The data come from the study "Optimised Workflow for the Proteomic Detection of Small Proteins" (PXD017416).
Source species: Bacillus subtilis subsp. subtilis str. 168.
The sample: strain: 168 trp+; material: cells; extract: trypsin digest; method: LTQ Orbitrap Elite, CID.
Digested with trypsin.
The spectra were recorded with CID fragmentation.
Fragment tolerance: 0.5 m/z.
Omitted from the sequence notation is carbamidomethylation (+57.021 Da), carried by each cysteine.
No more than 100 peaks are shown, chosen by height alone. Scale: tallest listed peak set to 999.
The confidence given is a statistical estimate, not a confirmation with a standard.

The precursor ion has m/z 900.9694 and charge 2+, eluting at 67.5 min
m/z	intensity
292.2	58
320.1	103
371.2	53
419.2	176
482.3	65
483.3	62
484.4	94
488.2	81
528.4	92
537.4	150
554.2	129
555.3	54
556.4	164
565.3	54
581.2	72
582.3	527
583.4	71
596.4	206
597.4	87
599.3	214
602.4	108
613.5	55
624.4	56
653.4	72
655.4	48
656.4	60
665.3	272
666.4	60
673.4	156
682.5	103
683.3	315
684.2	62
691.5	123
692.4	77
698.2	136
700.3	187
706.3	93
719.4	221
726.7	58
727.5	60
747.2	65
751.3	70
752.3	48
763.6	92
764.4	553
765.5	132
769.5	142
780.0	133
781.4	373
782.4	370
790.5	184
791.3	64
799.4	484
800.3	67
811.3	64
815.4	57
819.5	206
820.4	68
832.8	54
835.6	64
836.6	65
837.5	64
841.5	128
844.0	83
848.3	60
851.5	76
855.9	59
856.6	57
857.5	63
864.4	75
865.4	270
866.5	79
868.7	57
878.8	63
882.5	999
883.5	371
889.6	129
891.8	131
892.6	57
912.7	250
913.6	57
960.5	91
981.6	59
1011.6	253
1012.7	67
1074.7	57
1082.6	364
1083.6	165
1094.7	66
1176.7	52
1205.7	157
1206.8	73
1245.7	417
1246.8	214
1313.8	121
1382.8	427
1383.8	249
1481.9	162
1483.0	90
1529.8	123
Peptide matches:
1. [Delta:H(2)C(2)]-HGVVHYAVANMPGAVPR | probable, 85%
Modified residues: an acetaldehyde adduct on the N-terminus | Precursor mass error: -0.6 ppm | Share of listed intensity explained: 34% | Cleavages seen: 12 of 16 | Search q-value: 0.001 | Protein: Alanine dehydrogenase (ald, Q08352) | Residues: 290-306 | Taxon: Bacillus subtilis | Precursor neutral mass: 1799.924 Da | Order not shown by the fragments: G2-V3, P12-A14, P16-R17
Annotation:
371.2  y3+ +VPR
596.4  y6+ +PGA
727.5  y7+ +M
841.5  y8+ +N
1011.6  y10+ +VA
1082.6  y11+ +A
1245.7  y12+ +Y
1382.8  y13+ +H
1481.9  y14+ +V
819.5  y16++ +GV
320.1  b3+ +[Delta:H(2)C(2)]-HGV
419.2  b4+ +V
556.4  b5+ +H
719.4  b6+ +Y
790.5  b7+ +A
889.6  b8+ +V
960.5  b9+ +A
1074.7  b10+ +N
1205.7  b11+ +M
1529.8  b15+
482.3  y5-NH3+
292.2  a3+
528.4  a5+
597.4  y6+ iso1
791.3  b7+ iso1
1012.7  y10+ iso1
1083.6  y11+ iso1
1206.8  b11+ iso1
1246.8  y12+ iso1
1383.8  y13+ iso1
1483.0  y14+ iso1